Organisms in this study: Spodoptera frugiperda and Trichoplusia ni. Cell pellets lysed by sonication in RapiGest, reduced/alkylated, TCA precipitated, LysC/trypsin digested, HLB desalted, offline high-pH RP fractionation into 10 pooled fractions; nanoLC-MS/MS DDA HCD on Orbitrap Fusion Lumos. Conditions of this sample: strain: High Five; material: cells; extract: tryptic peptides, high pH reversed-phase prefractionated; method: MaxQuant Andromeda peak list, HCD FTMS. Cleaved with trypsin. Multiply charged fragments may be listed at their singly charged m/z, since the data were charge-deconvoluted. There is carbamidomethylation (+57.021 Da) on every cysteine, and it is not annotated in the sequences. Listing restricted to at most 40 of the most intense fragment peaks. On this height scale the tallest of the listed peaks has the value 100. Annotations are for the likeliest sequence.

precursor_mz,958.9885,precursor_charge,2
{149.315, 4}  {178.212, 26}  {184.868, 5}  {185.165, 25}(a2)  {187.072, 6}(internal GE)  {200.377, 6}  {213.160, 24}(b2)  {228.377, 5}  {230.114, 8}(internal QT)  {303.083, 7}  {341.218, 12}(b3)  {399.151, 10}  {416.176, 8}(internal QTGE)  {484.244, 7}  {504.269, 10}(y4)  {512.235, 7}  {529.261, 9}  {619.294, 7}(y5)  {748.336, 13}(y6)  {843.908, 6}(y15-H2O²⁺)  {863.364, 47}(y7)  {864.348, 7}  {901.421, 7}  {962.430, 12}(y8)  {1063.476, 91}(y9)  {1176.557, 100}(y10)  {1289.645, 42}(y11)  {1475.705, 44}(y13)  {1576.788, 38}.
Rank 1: VLQTGEILTVDEDDLEK [secure, 99%]
Modifications: none
Calculated monoisotopic mass: 1915.9626 Da
Error: -0.1 ppm
Neutral mass: 1915.962 Da
Order taken from the database: V1-L2, G5-E6, D14-K17